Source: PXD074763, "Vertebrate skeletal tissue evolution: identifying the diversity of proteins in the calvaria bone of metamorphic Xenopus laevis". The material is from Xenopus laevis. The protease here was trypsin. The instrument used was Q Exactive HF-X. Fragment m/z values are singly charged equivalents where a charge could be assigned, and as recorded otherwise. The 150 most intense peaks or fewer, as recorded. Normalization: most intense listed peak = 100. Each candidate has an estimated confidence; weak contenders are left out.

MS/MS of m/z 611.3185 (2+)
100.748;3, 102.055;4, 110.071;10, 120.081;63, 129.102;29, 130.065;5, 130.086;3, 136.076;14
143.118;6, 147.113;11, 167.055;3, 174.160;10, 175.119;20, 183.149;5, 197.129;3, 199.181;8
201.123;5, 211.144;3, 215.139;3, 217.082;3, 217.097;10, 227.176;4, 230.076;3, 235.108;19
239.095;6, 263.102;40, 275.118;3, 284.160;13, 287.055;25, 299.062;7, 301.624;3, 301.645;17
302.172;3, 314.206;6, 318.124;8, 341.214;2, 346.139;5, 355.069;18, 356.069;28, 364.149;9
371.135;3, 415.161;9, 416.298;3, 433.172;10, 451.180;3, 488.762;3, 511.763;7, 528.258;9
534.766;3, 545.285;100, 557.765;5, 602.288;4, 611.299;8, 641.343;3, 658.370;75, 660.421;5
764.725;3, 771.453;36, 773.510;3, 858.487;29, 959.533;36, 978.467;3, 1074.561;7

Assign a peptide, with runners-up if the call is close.
FDTSILPIC[Carbamidomethyl]R
P(correct): 0.99

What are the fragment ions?
545.285 y4, 658.370 y5, 120.081 imm. F, 263.102 b2, 959.533 y8, 771.453 y6, 858.487 y7, 175.119 y1, 235.108 a2, 284.160 TSI-H2O internal, 433.172 b4-H2O, 528.258 y4-NH3, 364.149 b3, 199.181 IL-CO internal, 318.124 y2-NH3, 1074.561 y9, 314.206 SIL internal, 201.123 SI internal, 183.149 LP-CO internal, 346.139 b3-H2O, 227.176 IL internal, 641.343 y5-NH3, 211.144 LP internal, 302.172 TSI internal, 217.082 DT internal, 451.180 b4

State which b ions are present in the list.
b2, b3 and b4.

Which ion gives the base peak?
For m/z 545.285, the assignment is y4: the last 4 residues (PICR), charge 1+.